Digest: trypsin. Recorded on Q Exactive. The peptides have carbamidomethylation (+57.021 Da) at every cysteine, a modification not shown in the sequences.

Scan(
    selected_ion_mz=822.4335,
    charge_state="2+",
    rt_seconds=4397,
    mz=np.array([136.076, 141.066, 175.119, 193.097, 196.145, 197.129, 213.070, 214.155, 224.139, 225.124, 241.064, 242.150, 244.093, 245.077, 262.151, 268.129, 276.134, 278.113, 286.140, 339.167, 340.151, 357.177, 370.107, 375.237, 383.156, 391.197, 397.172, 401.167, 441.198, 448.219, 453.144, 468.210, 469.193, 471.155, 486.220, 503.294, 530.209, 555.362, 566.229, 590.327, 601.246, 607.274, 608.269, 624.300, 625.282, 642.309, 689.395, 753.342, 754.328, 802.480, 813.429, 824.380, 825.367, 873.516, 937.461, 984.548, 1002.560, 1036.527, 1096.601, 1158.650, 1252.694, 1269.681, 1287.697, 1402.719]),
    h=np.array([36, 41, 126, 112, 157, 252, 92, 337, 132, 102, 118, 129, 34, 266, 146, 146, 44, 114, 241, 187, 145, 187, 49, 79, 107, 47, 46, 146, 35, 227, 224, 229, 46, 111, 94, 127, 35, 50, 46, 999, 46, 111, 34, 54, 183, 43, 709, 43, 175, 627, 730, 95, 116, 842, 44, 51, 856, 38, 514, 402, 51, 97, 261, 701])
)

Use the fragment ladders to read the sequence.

Neutral mass 1642.852 Da (precursor m/z 822.4335, 2+).

y ladder (C-terminus first), start = water + proton (19.018):
y1 175.119: +156.101 = R
y2 262.151: +87.032 = S
y3 375.237: +113.086 = L/I
y4 503.294: +128.057 = Q
y5 590.327: +87.033 = S
y6 689.395: +99.068 = V
y7 802.480: +113.085 = L/I
y8 873.516: +71.036 = A
y9 1002.560: +129.044 = E
y? 1158.650: +156.090 = a gap (could be R, or G + V, in either order)
y? 1287.697: +129.047 = E
y? 1402.719: +115.022 = D
Delta (MH+ - last y): 241.14 = a gap (could be L/I + Q, in either order)

b ions in order from the N-terminus, measured from a proton (1.007):
b2 242.150: +241.143 = a gap (could be L/I + Q, in either order)
b3 357.177: +115.027 = D
b4 486.220: +129.043 = E
b? 642.309: +156.089 = a gap (could be R, or G + V, in either order)

Combined: [241.143]DE[156.089]EALVSQLSR. These steps give only the mass of each gap. Each L may be isoleucine.

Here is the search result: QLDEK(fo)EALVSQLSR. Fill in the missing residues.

241.143: QL, 241.143 by calculation
156.089: K(fo), 156.090 by calculation
The whole peptide comes to 1642.853 Da, against 1642.852 measured.

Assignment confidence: 90%
Annotated peaks:
- 175.119: y(1)
- 262.151: y(2)
- 375.237: y(3)
- 503.294: y(4)
- 590.327: y(5)
- 689.395: y(6)
- 802.480: y(7)
- 873.516: y(8)
- 1002.560: y(9)
- 1158.650: y(10)
- 1287.697: y(11)
- 1402.719: y(12)
- 242.150: b(2)
- 357.177: b(3)
- 486.220: b(4)
- 642.309: b(5)
- 984.548: y(9)-H2O
- 1269.681: y(11)-H2O
- 224.139: b(2)-H2O
- 225.124: b(2)-NH3
- 339.167: b(3)-H2O
- 340.151: b(3)-NH3
- 468.210: b(4)-H2O
- 469.193: b(4)-NH3
- 624.300: b(5)-H2O
- 625.282: b(5)-NH3
- 753.342: b(6)-H2O
- 754.328: b(6)-NH3
- 824.380: b(7)-H2O
- 825.367: b(7)-NH3
- 937.461: b(8)-H2O
- 1036.527: b(9)-H2O
- 214.155: a(2)
- 813.429: parent-H2O^2
- 245.077: int(DE)
- 268.129: int(EK(fo)-H2O)
- 286.140: int(EK(fo))
- 383.156: int(DEK(fo)-H2O)
- 401.167: int(DEK(fo))
- 530.209: int(DEK(fo)E)